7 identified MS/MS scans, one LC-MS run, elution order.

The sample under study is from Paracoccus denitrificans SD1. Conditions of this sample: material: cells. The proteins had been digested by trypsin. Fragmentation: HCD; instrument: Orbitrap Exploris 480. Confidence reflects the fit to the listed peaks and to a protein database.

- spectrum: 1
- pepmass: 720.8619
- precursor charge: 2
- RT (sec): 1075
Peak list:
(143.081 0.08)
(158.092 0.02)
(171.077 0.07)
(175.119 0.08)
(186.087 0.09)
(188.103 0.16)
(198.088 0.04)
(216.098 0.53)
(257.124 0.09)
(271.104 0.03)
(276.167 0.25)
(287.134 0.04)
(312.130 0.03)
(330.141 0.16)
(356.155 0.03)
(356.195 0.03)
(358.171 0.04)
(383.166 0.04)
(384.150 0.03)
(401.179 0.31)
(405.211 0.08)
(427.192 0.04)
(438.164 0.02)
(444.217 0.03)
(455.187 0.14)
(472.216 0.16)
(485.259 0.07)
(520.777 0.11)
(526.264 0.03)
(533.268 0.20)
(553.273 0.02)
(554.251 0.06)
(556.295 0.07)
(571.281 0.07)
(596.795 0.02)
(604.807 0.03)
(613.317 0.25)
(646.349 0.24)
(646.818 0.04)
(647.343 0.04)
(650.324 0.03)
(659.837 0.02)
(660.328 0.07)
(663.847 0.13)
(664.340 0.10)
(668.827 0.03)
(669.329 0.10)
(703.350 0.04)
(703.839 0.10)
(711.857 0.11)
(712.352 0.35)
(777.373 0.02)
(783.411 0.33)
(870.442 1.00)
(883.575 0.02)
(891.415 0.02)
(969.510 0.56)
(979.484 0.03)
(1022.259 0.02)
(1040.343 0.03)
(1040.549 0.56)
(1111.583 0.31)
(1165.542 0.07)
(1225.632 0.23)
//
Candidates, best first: {"NTNAAVSHLQETR": "99%"}
Mods: none; Intensity explained: 87%; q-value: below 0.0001; Protein's organism: Paracoccus denitrificans
Assigned peaks:
| m/z | ion |
|---|---|
| 175.12 | y1 |
| 276.17 | y2 |
| 405.21 | y3 |
| 533.27 | y4 |
| 646.35 | y5 |
| 783.41 | y6 |
| 870.44 | y7 |
| 969.51 | y8 |
| 485.26 | y8^2+ |
| 1040.55 | y9 |
| 520.78 | y9^2+ |
| 1111.58 | y10 |
| 556.30 | y10^2+ |
| 1225.63 | y11 |
| 613.32 | y11^2+ |
| 663.85 | y12^2+ |
| 216.10 | b2 |
| 330.14 | b3 |
| 401.18 | b4 |
| 472.22 | b5 |
| 571.28 | b6 |
| 158.09 | y1-NH3 |
| 604.81 | y11-NH3^2+ |
| 198.09 | b2-H2O |
| 312.13 | b3-H2O |
| 383.17 | b4-H2O |
| 384.15 | b4-NH3 |
| 455.19 | b5-NH3 |
| 553.27 | b6-H2O |
| 554.25 | b6-NH3 |
| 188.10 | a2 |
| 444.22 | a5 |
| 711.86 | parent-H2O^2+ |
| 712.35 | parent-NH3^2+ |
| 143.08 | int AA |
| 186.09 | int NA |
| 257.12 | int NAA |
| 287.13 | int TNA |
| 356.20 | int NAAV |
| 358.17 | int TNAA |

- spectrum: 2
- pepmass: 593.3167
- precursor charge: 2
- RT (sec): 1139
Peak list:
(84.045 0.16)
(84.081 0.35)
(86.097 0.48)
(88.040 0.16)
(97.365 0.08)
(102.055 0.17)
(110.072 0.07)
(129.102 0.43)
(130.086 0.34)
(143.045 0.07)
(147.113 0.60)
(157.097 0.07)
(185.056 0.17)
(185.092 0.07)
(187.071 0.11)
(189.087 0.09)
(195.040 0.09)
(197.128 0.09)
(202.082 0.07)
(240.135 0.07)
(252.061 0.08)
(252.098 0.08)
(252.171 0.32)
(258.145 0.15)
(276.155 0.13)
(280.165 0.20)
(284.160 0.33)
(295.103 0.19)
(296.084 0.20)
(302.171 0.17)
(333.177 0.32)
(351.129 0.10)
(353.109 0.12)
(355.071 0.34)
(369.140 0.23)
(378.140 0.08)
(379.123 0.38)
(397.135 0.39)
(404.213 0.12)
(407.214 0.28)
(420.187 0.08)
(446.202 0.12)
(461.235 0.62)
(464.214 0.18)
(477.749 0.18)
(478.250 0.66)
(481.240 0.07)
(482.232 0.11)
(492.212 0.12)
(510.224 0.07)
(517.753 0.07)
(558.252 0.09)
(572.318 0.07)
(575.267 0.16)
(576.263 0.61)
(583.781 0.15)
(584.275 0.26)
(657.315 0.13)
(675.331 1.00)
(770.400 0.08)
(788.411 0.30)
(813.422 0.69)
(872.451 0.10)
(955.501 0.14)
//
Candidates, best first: {"TSLAPGSPTAQR": "90%"}
Mods: none; Intensity explained: 16%; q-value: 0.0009; Protein's organism: Paracoccus denitrificans
Assigned peaks:
| m/z | ion |
|---|---|
| 572.32 | y5 |
| 813.42 | y8 |
| 407.21 | y8^2+ |
| 189.09 | b2 |
| 302.17 | b3 |
| 284.16 | b3-H2O |
| 84.05 | Imm-Q-NH3 |
| 86.10 | Imm-L/I |

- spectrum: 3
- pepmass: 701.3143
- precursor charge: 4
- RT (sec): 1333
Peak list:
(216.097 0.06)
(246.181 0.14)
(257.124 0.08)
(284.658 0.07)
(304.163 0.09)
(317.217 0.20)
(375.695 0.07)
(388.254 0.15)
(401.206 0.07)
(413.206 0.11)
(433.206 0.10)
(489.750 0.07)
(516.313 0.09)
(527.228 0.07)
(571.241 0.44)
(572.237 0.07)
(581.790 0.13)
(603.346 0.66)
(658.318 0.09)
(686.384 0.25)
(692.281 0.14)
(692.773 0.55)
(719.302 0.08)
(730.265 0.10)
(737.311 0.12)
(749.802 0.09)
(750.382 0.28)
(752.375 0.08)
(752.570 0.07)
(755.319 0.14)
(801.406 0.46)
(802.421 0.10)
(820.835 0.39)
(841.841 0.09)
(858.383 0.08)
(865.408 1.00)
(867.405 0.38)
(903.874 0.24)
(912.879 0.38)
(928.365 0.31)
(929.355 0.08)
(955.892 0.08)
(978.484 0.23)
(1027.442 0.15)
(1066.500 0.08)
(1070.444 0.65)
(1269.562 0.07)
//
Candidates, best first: {"AANDDDQKPDPKDDDPSLDM[Oxidation]SQAAVK": "90%"}
Mods: oxidation on M20; Intensity explained: 64%; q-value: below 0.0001; Protein's organism: Paracoccus denitrificans
Assigned peaks:
| m/z | ion |
|---|---|
| 246.18 | y2 |
| 317.22 | y3 |
| 388.25 | y4 |
| 516.31 | y5 |
| 603.35 | y6 |
| 750.38 | y7 |
| 375.70 | y7^2+ |
| 865.41 | y8 |
| 433.21 | y8^2+ |
| 978.48 | y9 |
| 489.75 | y9^2+ |
| 581.79 | y11^2+ |
| 257.12 | b3 |
| 730.27 | b7 |
| 1070.44 | b10 |
| 820.84 | b15^2+ |
| 912.88 | b17^2+ |
| 686.38 | y7-CH4SO |
| 801.41 | y8-CH4SO |
| 401.21 | y8-CH4SO^2+ |
| 858.38 | y16-NH3^2+ |
| 903.87 | b17-H2O^2+ |
| 216.10 | int SQ |
| 413.21 | int DPSL |

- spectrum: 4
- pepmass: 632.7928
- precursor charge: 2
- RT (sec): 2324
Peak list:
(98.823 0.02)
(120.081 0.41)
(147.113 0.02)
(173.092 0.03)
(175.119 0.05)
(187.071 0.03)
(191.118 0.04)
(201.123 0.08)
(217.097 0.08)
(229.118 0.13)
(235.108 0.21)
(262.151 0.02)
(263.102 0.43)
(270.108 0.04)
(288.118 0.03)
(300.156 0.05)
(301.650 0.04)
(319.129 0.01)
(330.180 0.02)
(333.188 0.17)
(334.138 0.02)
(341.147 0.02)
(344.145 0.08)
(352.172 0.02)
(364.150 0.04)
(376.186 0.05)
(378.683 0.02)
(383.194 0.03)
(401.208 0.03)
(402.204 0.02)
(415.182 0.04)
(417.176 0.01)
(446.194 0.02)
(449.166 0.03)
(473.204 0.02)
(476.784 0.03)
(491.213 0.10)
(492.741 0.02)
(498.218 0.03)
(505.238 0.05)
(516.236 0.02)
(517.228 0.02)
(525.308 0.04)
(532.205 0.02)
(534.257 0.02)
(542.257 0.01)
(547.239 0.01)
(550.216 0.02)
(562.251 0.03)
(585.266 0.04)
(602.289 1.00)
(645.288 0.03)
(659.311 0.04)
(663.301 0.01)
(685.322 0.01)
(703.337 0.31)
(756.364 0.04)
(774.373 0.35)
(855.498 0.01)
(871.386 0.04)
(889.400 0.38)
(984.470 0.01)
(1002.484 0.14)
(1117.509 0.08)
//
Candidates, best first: {"FDLDATPGDASR": "99%"}
Mods: none; Intensity explained: 88%; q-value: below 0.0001; Protein's organism: Paracoccus denitrificans
Assigned peaks:
| m/z | ion |
|---|---|
| 175.12 | y1 |
| 262.15 | y2 |
| 333.19 | y3 |
| 505.24 | y5 |
| 602.29 | y6 |
| 301.65 | y6^2+ |
| 703.34 | y7 |
| 352.17 | y7^2+ |
| 774.37 | y8 |
| 889.40 | y9 |
| 1002.48 | y10 |
| 1117.51 | y11 |
| 263.10 | b2 |
| 376.19 | b3 |
| 491.21 | b4 |
| 562.25 | b5 |
| 663.30 | b6 |
| 585.27 | y6-NH3 |
| 685.32 | y7-H2O |
| 756.36 | y8-H2O |
| 378.68 | y8-H2O^2+ |
| 871.39 | y9-H2O |
| 984.47 | y10-H2O |
| 492.74 | y10-H2O^2+ |
| 473.20 | b4-H2O |
| 645.29 | b6-H2O |
| 235.11 | a2 |
| 534.26 | a5 |
| 173.09 | int AT |
| 187.07 | int DA |
| 201.12 | int DL-CO |
| 229.12 | int DL |
| 270.11 | int PGD |
| 288.12 | int DAT |
| 300.16 | int LDA |
| 341.15 | int PGDA |
| 344.15 | int DLD |
| 415.18 | int DLDA |
| 120.08 | Imm-F |

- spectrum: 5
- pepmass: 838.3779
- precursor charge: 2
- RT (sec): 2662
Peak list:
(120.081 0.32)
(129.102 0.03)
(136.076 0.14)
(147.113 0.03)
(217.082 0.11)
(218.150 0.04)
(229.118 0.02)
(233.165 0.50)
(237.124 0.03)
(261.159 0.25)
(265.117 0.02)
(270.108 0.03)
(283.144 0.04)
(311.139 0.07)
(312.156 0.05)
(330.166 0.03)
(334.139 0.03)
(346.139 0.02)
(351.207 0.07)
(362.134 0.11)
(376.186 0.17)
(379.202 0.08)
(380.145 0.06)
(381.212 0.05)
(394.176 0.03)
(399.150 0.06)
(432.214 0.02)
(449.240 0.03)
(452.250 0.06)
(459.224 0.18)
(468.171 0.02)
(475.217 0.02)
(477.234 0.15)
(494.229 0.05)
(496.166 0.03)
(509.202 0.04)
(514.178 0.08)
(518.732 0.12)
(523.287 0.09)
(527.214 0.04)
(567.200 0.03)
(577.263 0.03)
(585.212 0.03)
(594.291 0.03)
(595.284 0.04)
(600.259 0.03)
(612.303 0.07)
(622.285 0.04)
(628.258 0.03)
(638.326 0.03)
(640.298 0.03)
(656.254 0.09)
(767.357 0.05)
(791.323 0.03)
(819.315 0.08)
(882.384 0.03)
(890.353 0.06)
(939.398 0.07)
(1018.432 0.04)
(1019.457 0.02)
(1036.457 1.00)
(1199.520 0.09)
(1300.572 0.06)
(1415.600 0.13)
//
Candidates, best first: {"FIDTYPGDEDAAYAK": "99%"}
Mods: none; Intensity explained: 81%; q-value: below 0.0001; Protein's organism: Paracoccus denitrificans
Assigned peaks:
| m/z | ion |
|---|---|
| 147.11 | y1 |
| 218.15 | y2 |
| 381.21 | y3 |
| 452.25 | y4 |
| 523.29 | y5 |
| 767.36 | y7 |
| 882.38 | y8 |
| 939.40 | y9 |
| 1036.46 | y10 |
| 518.73 | y10^2+ |
| 1199.52 | y11 |
| 600.26 | y11^2+ |
| 1300.57 | y12 |
| 1415.60 | y13 |
| 261.16 | b2 |
| 376.19 | b3 |
| 477.23 | b4 |
| 640.30 | b5 |
| 129.10 | y1-H2O |
| 459.22 | b4-H2O |
| 622.29 | b5-H2O |
| 233.17 | a2 |
| 449.24 | a4 |
| 612.30 | a5 |
| 217.08 | int DT |
| 229.12 | int ID |
| 237.12 | int TY-CO |
| 265.12 | int TY |
| 270.11 | int PGD |
| 312.16 | int IDT-H2O |
| 330.17 | int IDT |
| 362.13 | int DTY-H2O |
| 380.15 | int DTY |
| 399.15 | int PGDE |
| 514.18 | int PGDED |
| 585.21 | int PGDEDA |
| 120.08 | Imm-F |
| 136.08 | Imm-Y |

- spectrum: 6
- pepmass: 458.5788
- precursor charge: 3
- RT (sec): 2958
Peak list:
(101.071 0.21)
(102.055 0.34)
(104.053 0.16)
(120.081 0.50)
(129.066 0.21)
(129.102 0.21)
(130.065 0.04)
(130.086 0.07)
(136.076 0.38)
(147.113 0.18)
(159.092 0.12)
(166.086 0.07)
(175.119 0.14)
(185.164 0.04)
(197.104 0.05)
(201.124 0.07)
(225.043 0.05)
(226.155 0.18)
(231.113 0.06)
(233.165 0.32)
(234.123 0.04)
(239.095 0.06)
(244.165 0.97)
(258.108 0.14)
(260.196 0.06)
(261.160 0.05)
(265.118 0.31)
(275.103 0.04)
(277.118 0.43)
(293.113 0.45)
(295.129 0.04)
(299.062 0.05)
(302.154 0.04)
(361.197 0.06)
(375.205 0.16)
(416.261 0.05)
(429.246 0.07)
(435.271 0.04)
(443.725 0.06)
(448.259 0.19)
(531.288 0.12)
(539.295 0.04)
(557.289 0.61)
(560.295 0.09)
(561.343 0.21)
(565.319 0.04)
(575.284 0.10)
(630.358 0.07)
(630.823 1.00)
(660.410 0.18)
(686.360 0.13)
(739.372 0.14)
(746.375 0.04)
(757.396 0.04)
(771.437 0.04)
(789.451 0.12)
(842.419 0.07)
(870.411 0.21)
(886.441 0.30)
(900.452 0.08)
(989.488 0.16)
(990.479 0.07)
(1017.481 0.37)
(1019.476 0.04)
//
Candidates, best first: {"IFGRPLDAEMPK": "98%"}
Mods: none; Intensity explained: 46%; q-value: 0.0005; Protein's organism: Paracoccus denitrificans
Assigned peaks:
| m/z | ion |
|---|---|
| 147.11 | y1 |
| 244.17 | y2 |
| 375.21 | y3 |
| 575.28 | y5 |
| 900.45 | y8 |
| 557.29 | y10^2+ |
| 630.82 | y11^2+ |
| 261.16 | b2 |
| 129.10 | y1-H2O |
| 130.09 | y1-NH3 |
| 226.16 | y2-H2O |
| 233.17 | a2 |
| 361.20 | int FGR |
| 102.06 | Imm-E |
| 104.05 | Imm-M |
| 120.08 | Imm-F |

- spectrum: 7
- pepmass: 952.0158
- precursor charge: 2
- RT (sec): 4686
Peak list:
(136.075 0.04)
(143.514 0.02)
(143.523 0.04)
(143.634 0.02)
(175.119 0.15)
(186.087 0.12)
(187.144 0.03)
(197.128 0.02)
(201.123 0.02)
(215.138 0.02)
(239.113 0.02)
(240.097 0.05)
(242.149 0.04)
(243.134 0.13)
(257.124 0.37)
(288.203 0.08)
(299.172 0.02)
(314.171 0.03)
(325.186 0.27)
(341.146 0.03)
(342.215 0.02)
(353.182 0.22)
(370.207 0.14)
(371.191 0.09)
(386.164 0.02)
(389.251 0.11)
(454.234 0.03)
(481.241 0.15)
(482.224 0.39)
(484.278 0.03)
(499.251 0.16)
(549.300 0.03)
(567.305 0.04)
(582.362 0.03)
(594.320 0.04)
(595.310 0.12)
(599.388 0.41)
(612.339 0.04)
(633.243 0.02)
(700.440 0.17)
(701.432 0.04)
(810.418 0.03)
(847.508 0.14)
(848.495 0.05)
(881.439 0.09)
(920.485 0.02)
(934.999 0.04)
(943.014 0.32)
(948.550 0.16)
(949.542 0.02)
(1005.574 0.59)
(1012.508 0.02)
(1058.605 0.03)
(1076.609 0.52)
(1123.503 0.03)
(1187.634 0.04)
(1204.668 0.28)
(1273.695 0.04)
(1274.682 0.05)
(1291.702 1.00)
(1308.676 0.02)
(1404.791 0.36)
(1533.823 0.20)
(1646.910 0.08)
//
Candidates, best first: {"QGALEISQAGTFTPITIR": "99%"}
Mods: none; Intensity explained: 89%; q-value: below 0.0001; Protein's organism: Paracoccus denitrificans
Assigned peaks:
| m/z | ion |
|---|---|
| 175.12 | y1 |
| 288.20 | y2 |
| 389.25 | y3 |
| 599.39 | y5 |
| 700.44 | y6 |
| 847.51 | y7 |
| 948.55 | y8 |
| 1005.57 | y9 |
| 1076.61 | y10 |
| 1204.67 | y11 |
| 1291.70 | y12 |
| 1404.79 | y13 |
| 1533.82 | y14 |
| 1646.91 | y15 |
| 186.09 | b2 |
| 257.12 | b3 |
| 370.21 | b4 |
| 499.25 | b5 |
| 612.34 | b6 |
| 582.36 | y5-NH3 |
| 1058.61 | y10-H2O |
| 1187.63 | y11-NH3 |
| 1273.70 | y12-H2O |
| 1274.68 | y12-NH3 |
| 239.11 | b3-H2O |
| 240.10 | b3-NH3 |
| 353.18 | b4-NH3 |
| 481.24 | b5-H2O |
| 482.22 | b5-NH3 |
| 594.32 | b6-H2O |
| 595.31 | b6-NH3 |
| 881.44 | b9-NH3 |
| 342.22 | a4 |
| 943.01 | parent-H2O^2+ |
| 187.14 | int IT-CO |
| 197.13 | int IT-H2O |
| 201.12 | int IS |
| 215.14 | int IT |
| 242.15 | int GAL |
| 243.13 | int LE |
| 314.17 | int ALE |
| 371.19 | int GALE |